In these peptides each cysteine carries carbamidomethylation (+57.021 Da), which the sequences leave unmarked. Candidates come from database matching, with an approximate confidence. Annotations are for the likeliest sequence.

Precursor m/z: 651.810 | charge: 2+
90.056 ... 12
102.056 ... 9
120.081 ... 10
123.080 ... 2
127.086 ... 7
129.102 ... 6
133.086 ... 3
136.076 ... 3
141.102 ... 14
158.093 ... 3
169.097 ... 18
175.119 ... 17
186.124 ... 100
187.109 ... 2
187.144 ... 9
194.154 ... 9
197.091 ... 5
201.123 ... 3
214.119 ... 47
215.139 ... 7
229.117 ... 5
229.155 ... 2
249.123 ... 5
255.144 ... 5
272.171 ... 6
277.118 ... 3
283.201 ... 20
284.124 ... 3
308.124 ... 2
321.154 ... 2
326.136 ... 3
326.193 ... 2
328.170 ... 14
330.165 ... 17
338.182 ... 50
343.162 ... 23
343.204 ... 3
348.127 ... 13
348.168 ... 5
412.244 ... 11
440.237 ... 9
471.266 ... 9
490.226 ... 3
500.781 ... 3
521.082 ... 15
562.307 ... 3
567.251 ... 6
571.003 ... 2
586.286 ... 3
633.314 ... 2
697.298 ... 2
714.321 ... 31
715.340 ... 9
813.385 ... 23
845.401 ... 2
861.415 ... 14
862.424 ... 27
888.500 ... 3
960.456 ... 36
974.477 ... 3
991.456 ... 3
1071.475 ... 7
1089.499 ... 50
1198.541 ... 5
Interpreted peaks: 175.119 y1+ +R, 338.182 y2+ +Y, 567.251 y4+ +ND, 714.321 y5+ +F, 813.385 y6+ +V, 960.456 y7+ +F, 1089.499 y8+ +E, 214.119 b2+ +NV, 343.162 b3+ +E, 490.226 b4+ +F, 158.093 y1-NH3+, 321.154 y2-NH3+, 697.298 y5-NH3+, 197.091 b2-NH3+, 326.136 b3-NH3+, 186.124 a2+, 201.123 int(VE-CO), 229.117 int(VE), 249.123 int(EF-CO), 277.118 int(EF), 102.056 immonium E, 120.081 immonium F, 136.076 immonium Y
Sequence: NVEFVFNDYR (prob. 0.99)
Calculated monoisotopic mass: 1301.6041 Da; Share of listed intensity explained: 58%; Protein: TonB family protein (MXAN_0821, Q1DE39); Location: 889-898; Taxon: Myxococcus xanthus; Measured neutral mass: 1301.605 Da; Order not fixed by the main ion series: N1-V2, N7-D8

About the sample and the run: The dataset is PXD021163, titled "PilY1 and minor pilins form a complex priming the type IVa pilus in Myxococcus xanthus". Material from Myxococcus xanthus DK 1622 was analysed. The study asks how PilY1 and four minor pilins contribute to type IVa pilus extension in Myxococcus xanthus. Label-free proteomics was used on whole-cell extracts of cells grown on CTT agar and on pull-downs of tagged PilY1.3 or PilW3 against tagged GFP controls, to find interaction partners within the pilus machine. Cells lysed in 2% SLS at 95 °C, reduced (TCEP), alkylated (iodoacetamide), acetone precipitated, trypsin digested, C18 desalted; nanoLC C18 120 min gradient on Q Exactive Plus, data-dependent MS/MS, label-free quantification (iBAQ). Recorded for this sample: strain: DK1622 derivative. The enzyme used for digestion was trypsin.